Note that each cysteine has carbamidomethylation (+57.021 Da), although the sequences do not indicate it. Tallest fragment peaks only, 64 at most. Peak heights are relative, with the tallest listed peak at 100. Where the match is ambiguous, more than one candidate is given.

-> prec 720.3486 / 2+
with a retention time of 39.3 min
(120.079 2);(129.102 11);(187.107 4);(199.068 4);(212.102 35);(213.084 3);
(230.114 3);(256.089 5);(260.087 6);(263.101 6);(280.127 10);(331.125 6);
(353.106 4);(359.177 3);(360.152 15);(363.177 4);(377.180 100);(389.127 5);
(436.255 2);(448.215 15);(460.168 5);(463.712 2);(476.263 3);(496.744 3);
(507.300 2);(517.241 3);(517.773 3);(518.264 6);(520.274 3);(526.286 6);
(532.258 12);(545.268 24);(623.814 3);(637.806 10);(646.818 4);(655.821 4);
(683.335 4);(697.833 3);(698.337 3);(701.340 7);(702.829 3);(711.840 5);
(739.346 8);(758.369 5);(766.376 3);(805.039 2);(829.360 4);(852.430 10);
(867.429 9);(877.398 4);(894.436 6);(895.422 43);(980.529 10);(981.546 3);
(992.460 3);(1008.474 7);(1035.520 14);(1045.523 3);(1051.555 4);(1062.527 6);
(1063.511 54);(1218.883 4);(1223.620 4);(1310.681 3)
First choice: (carb)-SSGNAKIGHPAPNF - good, 90%
Elemental formula: C62H94N20O20
Calculated monoisotopic mass: 1438.6953 Da
Protein's organism: Homo sapiens
Order not shown by the fragments: S1-N4
Identified fragments: 377.180 (y3); 1063.511 (b11); 895.422 (b9); 212.102 (internal PN); 545.268 (y5); 448.215 (y4); 360.152 (y3-NH3); 1035.520 (a11); 532.258 (b11^2+); 980.529 (y9); 280.127 (y2); 637.806 (b13^2+); 852.430 (y8); 739.346 (y7); 701.340 (b7); 526.286 (y10^2+); 263.101 (y2-NH3); 758.369 (b8); 711.840 (precursor-NH3^2+); 460.168 (b5); 646.818 (y13-NH3^2+); 363.177 (internal GHPA); 1051.555 (y10); 683.335 (b7-H2O); 1045.523 (b11-H2O); 496.744 (b10^2+); 517.773 (y10-NH3^2+); 120.079 (F immonium)

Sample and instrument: The sample derives from Homo sapiens. The data were collected using HCD fragmentation.